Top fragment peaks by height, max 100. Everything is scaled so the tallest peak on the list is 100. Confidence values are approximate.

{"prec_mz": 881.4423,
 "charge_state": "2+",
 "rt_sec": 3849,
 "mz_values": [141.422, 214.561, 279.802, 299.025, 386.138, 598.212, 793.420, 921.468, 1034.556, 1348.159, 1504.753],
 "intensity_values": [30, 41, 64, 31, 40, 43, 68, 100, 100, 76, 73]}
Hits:
1. QEDNQLLQGVEIYGR (high, 90%)
PTMs: none
Formula: C75H120N22O27
Precursor error: +0.4 ppm
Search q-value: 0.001
Neutral mass: 1760.870 Da
Annotation:
y7+: 793.42
y8+ +Q: 921.47
y9+ +L: 1034.56
y13+: 1504.75
b5-NH3+: 598.21

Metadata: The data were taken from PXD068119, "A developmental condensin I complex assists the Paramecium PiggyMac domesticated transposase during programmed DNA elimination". Sample source (organism): Paramecium tetraurelia. Digestion: trypsin. Measurements were performed with timsTOF Pro 2 as the instrument.